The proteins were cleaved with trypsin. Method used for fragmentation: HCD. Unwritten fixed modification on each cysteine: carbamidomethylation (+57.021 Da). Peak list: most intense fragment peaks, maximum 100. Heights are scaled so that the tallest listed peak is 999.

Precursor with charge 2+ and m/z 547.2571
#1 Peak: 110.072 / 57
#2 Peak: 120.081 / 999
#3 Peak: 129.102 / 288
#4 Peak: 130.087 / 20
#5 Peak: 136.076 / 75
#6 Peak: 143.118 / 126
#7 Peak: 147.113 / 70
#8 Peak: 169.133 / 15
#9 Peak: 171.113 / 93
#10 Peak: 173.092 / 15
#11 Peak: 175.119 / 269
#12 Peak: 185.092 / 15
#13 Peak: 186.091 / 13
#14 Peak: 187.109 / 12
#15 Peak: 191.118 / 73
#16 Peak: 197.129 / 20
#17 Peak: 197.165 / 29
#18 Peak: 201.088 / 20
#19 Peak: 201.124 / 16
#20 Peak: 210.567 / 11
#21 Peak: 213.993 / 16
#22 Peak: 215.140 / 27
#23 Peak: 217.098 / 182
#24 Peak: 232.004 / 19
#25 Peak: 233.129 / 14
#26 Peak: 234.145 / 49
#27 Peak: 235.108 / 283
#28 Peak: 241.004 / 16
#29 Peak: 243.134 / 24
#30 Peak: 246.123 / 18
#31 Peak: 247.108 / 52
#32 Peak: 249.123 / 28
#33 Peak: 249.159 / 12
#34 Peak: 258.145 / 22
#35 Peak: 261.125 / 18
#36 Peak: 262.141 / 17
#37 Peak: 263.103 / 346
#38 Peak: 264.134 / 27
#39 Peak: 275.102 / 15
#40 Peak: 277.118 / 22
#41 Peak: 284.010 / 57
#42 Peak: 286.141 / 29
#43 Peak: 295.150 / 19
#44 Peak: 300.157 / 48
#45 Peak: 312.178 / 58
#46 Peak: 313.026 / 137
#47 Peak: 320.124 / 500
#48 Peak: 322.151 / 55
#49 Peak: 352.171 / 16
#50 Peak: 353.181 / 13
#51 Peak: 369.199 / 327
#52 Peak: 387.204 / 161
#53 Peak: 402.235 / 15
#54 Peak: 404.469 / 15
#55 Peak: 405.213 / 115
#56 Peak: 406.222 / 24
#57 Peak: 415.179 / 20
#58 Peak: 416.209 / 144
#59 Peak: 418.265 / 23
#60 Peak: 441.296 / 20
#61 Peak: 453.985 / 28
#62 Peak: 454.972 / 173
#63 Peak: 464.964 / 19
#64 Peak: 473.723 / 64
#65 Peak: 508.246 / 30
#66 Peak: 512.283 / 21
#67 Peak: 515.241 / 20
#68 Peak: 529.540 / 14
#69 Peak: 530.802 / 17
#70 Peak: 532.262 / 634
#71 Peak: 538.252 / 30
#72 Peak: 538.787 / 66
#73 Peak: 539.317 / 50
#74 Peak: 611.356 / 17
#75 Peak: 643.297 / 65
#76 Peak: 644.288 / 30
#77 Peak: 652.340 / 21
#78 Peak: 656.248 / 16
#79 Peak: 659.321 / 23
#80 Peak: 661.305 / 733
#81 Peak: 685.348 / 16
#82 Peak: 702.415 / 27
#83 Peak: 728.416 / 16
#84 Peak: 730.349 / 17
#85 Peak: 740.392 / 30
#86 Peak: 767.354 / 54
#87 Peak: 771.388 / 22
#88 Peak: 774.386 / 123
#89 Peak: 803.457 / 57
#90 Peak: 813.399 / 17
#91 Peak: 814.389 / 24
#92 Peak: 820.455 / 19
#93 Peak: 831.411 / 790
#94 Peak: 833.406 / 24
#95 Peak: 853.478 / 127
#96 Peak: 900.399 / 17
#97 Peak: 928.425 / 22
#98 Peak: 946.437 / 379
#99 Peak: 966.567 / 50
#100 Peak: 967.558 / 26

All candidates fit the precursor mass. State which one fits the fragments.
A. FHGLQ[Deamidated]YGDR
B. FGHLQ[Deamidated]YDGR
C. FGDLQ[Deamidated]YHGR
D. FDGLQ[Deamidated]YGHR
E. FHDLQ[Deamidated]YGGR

The answer is D. Looking at matched b and y ions, we get 3 for A, 3 for B, 8 for C, 12 for D and 3 for E.

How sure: 99%
Fragment annotation: y1 175.119, y2 312.178, y3 369.199, y4 532.262, y5 661.305, y6 774.386, y7 831.411, y7++ 416.209, y8 946.437, y8++ 473.723, b2 263.103, b3 320.124, y2-NH3 295.150, y3-NH3 352.171, y4-NH3 515.241, y7-NH3 814.389, y8-H2O 928.425, a2 235.108, prec-H2O++ 538.252, int. GL-CO 143.118, int. GL 171.113, int. LQ[Deamidated]-CO 215.140, int. LQ[Deamidated] 243.134, int. DGL 286.141, int. GLQ[Deamidated] 300.157, immonium H 110.072, immonium F 120.081, immonium Y 136.076